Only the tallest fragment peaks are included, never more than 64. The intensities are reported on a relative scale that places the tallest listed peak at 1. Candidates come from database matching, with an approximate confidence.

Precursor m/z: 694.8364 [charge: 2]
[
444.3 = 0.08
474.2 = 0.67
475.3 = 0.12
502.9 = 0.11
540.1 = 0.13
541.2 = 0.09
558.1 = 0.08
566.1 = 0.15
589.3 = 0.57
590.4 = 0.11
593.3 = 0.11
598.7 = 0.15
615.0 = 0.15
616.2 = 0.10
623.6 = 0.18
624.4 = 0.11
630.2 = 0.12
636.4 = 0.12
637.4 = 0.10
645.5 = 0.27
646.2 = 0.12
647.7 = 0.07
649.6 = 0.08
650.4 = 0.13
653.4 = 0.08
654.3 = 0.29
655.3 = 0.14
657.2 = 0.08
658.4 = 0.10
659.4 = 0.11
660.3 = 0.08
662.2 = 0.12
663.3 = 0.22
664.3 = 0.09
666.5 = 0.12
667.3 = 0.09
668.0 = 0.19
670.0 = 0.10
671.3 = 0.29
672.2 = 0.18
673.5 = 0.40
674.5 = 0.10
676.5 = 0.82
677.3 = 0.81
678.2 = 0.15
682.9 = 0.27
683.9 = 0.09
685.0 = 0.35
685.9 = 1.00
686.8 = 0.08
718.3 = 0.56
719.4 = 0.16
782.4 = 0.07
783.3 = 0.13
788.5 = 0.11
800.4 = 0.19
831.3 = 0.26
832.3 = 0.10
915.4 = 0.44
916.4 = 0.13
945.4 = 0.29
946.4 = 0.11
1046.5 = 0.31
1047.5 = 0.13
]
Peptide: AAAETNLEDPTTR
Assignment confidence: firm, 99%
Modifications: none
Chemical formula: C56H93N17O24
Precursor mass error: +0.2 ppm
Intensity explained: 48%
Cleavages seen: 7 of 12
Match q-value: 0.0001
Taxon: Chlamydomonas reinhardtii
Annotation:
b5 444.3
y4 474.2
y4 13C 475.3
y5 589.3
y5 13C 590.4
b7-H2O 653.4
b7-NH3 654.3
b7-NH3 13C 655.3
y12^2 659.4
b7 671.3
prec-H2O^2 685.9
y6 718.3
y6 13C 719.4
b8-H2O 782.4
b8-NH3 783.3
b8 800.4
y7 831.3
y7 13C 832.3
b9 915.4
b9 13C 916.4
y8 945.4
y8 13C 946.4
y9 1046.5
y9 13C 1047.5

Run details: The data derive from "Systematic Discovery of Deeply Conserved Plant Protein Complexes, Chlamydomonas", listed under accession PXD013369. The sample originates from Chlamydomonas reinhardtii. Sample conditions: run type: fraction series; material: whole cells; fraction: 50. The sample was digested using trypsin. Fragmentation was carried out by CID. Fragment masses are of low resolution, good to about 0.5 m/z.